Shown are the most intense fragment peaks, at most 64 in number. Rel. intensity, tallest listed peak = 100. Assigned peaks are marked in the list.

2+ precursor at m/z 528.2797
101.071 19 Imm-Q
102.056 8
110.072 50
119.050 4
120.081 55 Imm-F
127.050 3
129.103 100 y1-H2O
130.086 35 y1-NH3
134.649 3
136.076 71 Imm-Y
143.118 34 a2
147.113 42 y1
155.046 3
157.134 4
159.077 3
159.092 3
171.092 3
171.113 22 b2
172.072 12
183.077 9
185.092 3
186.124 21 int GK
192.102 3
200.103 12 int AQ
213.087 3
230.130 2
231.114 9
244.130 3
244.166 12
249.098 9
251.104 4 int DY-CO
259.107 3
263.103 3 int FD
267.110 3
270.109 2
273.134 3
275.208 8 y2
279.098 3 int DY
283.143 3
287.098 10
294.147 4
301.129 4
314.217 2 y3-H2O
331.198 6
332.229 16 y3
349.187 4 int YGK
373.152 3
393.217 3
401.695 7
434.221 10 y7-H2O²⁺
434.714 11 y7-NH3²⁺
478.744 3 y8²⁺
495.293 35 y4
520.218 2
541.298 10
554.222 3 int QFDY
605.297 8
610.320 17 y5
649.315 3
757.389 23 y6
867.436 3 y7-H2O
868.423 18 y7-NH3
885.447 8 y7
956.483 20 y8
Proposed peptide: VAQFDYGKK
Chance of being right: 99%
Mods: none
Elemental formula: C49H74N12O14
Precursor mass error: +0.1 ppm
Bonds covered: 8 of 8
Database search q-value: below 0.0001
Protein's organism: Mus musculus
Precursor neutral mass: 1054.545 Da

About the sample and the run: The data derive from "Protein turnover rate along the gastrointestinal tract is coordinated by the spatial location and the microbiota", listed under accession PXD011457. Taxonomy: Mus musculus. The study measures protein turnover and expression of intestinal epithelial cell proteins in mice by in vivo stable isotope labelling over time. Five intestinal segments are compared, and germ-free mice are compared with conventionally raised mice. Sample conditions: fraction: SAX fraction pH 3. The protease here was trypsin. Which fragmentation method? HCD.